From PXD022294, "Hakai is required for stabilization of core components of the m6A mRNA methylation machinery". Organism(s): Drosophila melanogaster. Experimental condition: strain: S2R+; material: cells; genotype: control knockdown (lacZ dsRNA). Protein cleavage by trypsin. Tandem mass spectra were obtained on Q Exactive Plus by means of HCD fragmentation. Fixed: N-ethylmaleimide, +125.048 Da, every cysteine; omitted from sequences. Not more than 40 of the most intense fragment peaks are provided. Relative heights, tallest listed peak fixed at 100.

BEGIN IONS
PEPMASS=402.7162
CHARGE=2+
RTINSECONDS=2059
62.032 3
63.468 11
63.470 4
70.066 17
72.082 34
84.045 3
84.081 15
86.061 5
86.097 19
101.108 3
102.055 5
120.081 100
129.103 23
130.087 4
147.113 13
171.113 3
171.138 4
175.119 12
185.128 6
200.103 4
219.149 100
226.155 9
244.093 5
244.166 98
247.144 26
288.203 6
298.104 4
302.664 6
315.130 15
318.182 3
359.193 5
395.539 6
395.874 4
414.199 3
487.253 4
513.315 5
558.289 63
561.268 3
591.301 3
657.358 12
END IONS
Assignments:
mz,ion
147.113,y1 +K
244.166,y2 +P
359.193,y3 +D
487.253,y4 +Q
558.289,y5 +A
657.358,y6 +V
247.144,b2 +FV
318.182,b3 +A
561.268,b5 +QD
129.103,y1-H2O
130.087,y1-NH3
226.155,y2-H2O
219.149,a2
171.113,internal VA
200.103,internal AQ
244.093,internal QD
315.130,internal AQD
414.199,internal VAQD
70.066,P immonium
72.082,V immonium
84.045,Q-NH3 immonium
84.081,K-NH3 immonium
101.108,K immonium
120.081,F immonium
Assignment: FVAQDPK 99%
Mods: none | Molecular formula: C37H57N9O11 | Matched intensity: 85% | Cleavages seen: 6 of 6 | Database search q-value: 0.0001 | Source protein: GH12359p (Dmel\CG16953, Q9VDK9) | Species: Drosophila melanogaster | Precursor neutral mass: 803.418 Da